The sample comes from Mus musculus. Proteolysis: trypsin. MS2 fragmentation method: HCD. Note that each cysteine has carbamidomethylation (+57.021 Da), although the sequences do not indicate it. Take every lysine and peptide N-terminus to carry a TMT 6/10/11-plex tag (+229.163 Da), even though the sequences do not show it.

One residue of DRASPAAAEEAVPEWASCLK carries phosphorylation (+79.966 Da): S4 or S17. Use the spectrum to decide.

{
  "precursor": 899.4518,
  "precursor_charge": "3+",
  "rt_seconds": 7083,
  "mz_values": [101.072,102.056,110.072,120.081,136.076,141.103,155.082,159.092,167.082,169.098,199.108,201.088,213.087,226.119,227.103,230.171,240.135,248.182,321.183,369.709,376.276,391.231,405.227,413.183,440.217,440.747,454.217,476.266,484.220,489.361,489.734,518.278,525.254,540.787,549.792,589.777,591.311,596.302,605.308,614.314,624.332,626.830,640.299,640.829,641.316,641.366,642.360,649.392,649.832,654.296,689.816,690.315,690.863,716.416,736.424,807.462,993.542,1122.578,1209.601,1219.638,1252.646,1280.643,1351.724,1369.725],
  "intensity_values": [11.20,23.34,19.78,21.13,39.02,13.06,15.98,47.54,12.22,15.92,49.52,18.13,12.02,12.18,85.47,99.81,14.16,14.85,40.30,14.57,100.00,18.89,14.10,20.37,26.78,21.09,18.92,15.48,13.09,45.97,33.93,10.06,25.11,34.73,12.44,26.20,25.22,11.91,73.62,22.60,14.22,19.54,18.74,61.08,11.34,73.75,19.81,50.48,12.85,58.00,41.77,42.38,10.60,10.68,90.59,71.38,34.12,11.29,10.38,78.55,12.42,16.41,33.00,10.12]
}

The peptide is DRAS(+79.97)PAAAEEAVPEWASCLK, with the modification on S4. A fit to y(4) at 736.424, y(5) at 807.462 and y(8) at 1219.638 is obtained with S4 and not with S17.

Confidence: 0.99
Annotation:
102.056 imm E
141.103 int. PA-CO
159.092 imm W
169.098 int. PA
199.108 int. PE-CO
201.088 int. AE
227.103 int. PE
230.171 tag ion
240.135 int. PAA
321.183 b(4)-H3PO4(2+)
369.709 b(5)-H3PO4(2+)
376.276 y(1)
405.227 b(6)-H3PO4(2+)
413.183 int. PEW
440.217 int. PAAAE
440.747 b(7)-H3PO4(2+)
454.217 b(6)(2+)
476.266 b(8)-H3PO4(2+)
484.220 int. PEWA
489.361 y(2)
489.734 b(7)(2+)
525.254 b(8)(2+)
540.787 b(9)-H3PO4(2+)
589.777 b(9)(2+)
605.308 b(10)-H3PO4(2+)
640.829 b(11)-H3PO4(2+)
649.392 y(3)
654.296 b(10)(2+)
689.816 b(11)(2+)
690.315 b(11)(2+) iso1
736.424 y(4)
807.462 y(5)
993.542 y(6)
1122.578 y(7)
1209.601 b(10)-H3PO4
1219.638 y(8)
1280.643 b(11)-H3PO4